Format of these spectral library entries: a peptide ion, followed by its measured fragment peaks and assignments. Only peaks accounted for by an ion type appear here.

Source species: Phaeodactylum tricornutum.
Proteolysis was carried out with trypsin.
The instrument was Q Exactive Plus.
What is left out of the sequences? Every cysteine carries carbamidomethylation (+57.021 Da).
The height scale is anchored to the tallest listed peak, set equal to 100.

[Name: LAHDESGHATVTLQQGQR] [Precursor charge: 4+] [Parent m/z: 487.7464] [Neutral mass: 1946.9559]
157.13 / 10% a2+; 158.09 / 12% y1-NH3+
173.09 / 9% int AT; 173.13 / 7% int TV-CO
175.12 / 80% y1+; 181.11 / 7% int AH-CO
186.09 / 14% int QG; 201.12 / 9% int TV
209.10 / 12% int AH; 253.09 / 9% int HD
286.15 / 12% y2-NH3+; 314.14 / 8% int QQG
322.19 / 32% b3+; 360.20 / 75% y3+
424.19 / 45% b8++; 459.71 / 62% b9++
470.25 / 18% y4-H2O+; 471.23 / 42% y4-NH3+
501.22 / 100% b10-H2O++; 510.23 / 86% b10++
550.75 / 16% b11-H2O++; 559.77 / 16% b11++
599.29 / 88% y5-NH3+; 601.28 / 70% b12-H2O++
610.29 / 17% b12++; 616.31 / 38% y5+
847.36 / 14% b8+
$$$$
Estimated probability: 0.99